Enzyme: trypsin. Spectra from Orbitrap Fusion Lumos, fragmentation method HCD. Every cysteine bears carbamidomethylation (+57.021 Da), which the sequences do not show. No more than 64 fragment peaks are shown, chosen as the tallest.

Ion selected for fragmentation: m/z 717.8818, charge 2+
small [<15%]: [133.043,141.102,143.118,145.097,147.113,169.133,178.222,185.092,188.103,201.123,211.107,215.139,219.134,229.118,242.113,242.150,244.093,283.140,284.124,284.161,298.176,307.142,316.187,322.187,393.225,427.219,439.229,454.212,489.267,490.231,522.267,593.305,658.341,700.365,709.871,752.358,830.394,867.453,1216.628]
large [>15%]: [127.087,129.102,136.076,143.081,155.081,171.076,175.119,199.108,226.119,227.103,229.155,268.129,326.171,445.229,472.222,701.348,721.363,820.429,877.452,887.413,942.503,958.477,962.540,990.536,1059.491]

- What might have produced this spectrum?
    IAHAEAQVGLPEVT, probability 99%

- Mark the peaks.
  m/z 990.536: b10
m/z 877.452: b9
m/z 326.171: internal PEV
m/z 445.229: y4
m/z 721.363: b7
m/z 820.429: b8
m/z 962.540: a10
m/z 201.123: y2-H2O
m/z 593.305: b6
m/z 522.267: b5
m/z 219.134: y2
m/z 1216.628: b12
m/z 393.225: b4
m/z 322.187: b3
m/z 439.229: b9²⁺
m/z 427.219: y4-H2O

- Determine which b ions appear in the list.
  b3, b4, b5, b6, b7, b8, b9, b10 and b12.

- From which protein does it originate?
  Peroxisomal bifunctional enzyme (EHHADH, Q08426), residues 113 to 126.

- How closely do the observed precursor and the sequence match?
  The calculated m/z is 717.8830, so the error is -1.7 ppm.

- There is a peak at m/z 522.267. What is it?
  The signal at m/z 522.267 corresponds to b5, namely the first 5 residues (IAHAE), charge 1+.